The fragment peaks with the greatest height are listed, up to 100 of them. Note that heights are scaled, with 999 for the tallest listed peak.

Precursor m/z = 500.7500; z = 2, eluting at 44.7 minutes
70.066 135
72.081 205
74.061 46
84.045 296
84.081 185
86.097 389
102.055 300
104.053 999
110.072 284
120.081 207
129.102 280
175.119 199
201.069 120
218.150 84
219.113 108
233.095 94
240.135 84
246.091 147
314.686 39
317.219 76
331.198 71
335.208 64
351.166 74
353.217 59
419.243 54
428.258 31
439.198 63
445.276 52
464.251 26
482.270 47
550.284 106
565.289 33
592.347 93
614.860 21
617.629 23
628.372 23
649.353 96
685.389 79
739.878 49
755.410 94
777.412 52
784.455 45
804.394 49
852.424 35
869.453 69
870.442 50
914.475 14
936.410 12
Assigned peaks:
y2 218.150
y3 317.219
y4 445.276
y5 592.347
y6 755.410
y7 869.453
b2 246.091
y1-H2O 129.102
y7-NH3 852.424
internal YFQ 439.198
immonium V 72.081
immonium Q-NH3 84.045
immonium K-NH3 84.081
immonium M 104.053
immonium F 120.081
Call: MNYFQVAK (99%)
Modified residues: none
Monoisotopic mass: 999.4848 Da
Mass error: +0.7 ppm
Intensity explained: 50%
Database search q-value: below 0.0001
From protein: Ubiquitin carboxyl-terminal hydrolase 7 (Usp7, Q6A4J8)
Position in protein: 818-825
Organism: Mus musculus
Neutral mass: 999.485 Da
Probably mixed in: EKLEMEMEAARHEHQVMLMR/5 at m/z 500.44, with y1 175.119, y3 419.243, y4 550.284, y5 649.353, y6 777.412, y7 914.475

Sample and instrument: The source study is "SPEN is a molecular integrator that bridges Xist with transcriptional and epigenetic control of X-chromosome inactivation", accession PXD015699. The sample was prepared from Mus musculus. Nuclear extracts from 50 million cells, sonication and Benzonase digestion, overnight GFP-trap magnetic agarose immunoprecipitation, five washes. Recorded for this sample: material: nuclear extract; extract: GFP-trap immunoprecipitate. Proteins were digested with trypsin. Fragmentation was carried out by HCD, with Q Exactive HF-X as the instrument.